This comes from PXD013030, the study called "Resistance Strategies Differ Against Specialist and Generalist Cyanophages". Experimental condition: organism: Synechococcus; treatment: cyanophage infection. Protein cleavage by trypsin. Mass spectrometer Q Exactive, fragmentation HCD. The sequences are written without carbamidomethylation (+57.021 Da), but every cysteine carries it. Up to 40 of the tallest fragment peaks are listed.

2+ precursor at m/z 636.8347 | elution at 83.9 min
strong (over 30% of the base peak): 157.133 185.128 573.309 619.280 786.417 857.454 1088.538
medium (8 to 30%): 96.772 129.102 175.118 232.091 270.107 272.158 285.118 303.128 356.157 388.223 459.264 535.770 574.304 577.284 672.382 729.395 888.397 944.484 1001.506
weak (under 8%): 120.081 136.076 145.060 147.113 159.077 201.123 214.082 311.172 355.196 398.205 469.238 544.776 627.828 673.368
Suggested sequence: ALSGSAGGVNANVR
Posterior probability: 0.99
PTMs: none; Elemental formula: C51H89N19O19; Calculated mass: 1271.6582 Da; Explained intensity: 73%; Backbone bonds with an ion: 10 of 13; Measured neutral mass: 1271.655 Da; Order taken from the database: A1-L2, A11-V13
Explained peaks: 145.060 is internal SG, 157.133 is a2, 159.077 is internal SA, 175.118 is y1, 185.128 is b2, 201.123 is internal LS, 214.082 is internal SGS-H2O, 232.091 is internal SGS, 272.158 is b3, 303.128 is internal SGSA, 311.172 is b4-H2O, 398.205 is b5-H2O, 459.264 is y4, 469.238 is b6-H2O, 535.770 is y12-H2O^2, 544.776 is y12^2, 573.309 is y5, 627.828 is p-H2O^2, 672.382 is y6, 729.395 is y7, 786.417 is y8, 857.454 is y9, 944.484 is y10, 1001.506 is y11, 1088.538 is y12